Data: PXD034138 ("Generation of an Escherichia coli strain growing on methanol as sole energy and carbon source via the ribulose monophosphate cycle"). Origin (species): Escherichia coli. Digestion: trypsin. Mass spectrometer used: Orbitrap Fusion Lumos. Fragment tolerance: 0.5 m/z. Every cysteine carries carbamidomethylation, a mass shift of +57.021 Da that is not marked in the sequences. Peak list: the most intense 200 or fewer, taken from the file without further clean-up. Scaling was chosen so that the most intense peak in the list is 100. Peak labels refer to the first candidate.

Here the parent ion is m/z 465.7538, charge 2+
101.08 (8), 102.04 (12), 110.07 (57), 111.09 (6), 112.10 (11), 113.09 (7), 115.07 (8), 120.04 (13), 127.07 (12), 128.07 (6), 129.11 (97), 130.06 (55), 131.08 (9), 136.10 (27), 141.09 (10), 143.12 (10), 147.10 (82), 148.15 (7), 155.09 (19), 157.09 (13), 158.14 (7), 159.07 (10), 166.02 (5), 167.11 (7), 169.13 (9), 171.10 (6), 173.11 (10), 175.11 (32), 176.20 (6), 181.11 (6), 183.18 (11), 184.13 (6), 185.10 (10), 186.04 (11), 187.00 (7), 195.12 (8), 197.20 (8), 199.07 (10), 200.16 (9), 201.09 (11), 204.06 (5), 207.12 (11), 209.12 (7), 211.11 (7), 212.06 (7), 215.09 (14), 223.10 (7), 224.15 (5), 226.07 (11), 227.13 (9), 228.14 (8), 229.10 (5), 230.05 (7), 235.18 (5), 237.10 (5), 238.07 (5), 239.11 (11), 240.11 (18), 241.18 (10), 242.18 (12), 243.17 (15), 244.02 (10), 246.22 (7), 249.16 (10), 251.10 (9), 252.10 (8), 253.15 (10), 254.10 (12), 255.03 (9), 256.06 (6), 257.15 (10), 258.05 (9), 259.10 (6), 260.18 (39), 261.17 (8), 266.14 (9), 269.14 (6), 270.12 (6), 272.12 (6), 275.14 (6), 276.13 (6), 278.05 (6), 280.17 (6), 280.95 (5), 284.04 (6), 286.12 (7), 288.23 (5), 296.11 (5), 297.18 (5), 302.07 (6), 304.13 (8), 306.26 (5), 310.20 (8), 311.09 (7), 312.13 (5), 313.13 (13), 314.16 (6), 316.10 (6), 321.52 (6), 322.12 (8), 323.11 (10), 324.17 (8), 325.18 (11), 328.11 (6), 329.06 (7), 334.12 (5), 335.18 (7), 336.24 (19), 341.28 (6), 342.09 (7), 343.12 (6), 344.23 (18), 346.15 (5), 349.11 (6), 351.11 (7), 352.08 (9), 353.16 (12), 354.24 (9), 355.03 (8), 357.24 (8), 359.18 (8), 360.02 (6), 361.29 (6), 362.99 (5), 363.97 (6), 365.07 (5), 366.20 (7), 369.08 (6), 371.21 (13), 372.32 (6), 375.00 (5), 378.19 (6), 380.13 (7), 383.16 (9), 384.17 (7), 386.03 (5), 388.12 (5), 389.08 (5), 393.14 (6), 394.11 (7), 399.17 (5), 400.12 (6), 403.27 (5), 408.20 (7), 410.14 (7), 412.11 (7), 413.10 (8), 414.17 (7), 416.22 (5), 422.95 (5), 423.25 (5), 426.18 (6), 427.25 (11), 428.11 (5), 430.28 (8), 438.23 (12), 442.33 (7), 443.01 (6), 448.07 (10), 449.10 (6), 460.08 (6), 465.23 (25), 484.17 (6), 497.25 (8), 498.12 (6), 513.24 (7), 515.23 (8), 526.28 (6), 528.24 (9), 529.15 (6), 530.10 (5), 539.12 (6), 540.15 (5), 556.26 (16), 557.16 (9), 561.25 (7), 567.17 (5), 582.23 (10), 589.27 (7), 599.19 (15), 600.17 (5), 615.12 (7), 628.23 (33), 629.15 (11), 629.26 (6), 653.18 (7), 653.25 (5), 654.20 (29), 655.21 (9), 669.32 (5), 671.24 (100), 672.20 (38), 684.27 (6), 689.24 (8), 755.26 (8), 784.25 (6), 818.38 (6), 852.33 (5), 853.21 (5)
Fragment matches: 129.11 a1 | 147.10 y1 | 157.09 b1 | 242.18 y2-H2O | 243.17 y2-NH3 | 260.18 y2 | 296.11 b2-NH3 | 313.13 b2 | 427.25 b3 | 556.26 b4 | 653.25 b5-H2O | 671.24 b5 | 672.20 b5 13C
Sequence: (+43.01)-LRNEDIK
Confidence: strong, 85%
Close rivals: anything else, very weak, 15%
PTMs: carbamylation on the N-terminus | Molecular formula: C38H67N13O14 | Monoisotopic mass: 929.4930 Da | Matched intensity: 22% | Backbone bonds with an ion: 6 of 6 | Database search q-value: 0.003 | From protein: Probable L,D-transpeptidase YbiS (ybiS, P0AAY0) | Order not fixed by the main ion series: none